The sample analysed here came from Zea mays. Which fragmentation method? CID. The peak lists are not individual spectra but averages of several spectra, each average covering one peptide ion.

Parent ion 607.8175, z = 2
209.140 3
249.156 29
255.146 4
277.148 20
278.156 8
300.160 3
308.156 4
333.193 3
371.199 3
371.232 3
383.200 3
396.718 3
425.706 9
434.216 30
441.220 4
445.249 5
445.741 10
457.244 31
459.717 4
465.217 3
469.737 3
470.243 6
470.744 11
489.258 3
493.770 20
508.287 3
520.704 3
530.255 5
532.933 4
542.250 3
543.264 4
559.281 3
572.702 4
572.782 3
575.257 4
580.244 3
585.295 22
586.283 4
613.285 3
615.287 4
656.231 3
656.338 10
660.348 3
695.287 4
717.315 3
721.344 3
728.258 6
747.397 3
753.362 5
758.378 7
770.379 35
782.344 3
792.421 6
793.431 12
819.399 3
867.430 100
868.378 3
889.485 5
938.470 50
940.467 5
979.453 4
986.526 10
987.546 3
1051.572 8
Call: YLAPNAQPGQR
ID confidence: 99%
Modified residues: none
Monoisotopic mass: 1213.6204 Da
Backbone bonds with an ion: 7 of 10
Fragment matches:
| m/z | ion |
|---|---|
| 249.156 | a2 |
| 277.148 | b2 |
| 278.156 | b2 M+1 |
| 425.706 | y8-NH3++ |
| 434.216 | y8++ |
| 445.249 | b4 |
| 457.244 | y4 |
| 469.737 | y9++ |
| 542.250 | b5-NH3 |
| 559.281 | b5 |
| 585.295 | y5 |
| 613.285 | b6-NH3 |
| 656.338 | y6 |
| 753.362 | y7-NH3 |
| 758.378 | b7 |
| 770.379 | y7 |
| 867.430 | y8 |
| 938.470 | y9 |
| 1051.572 | y10 |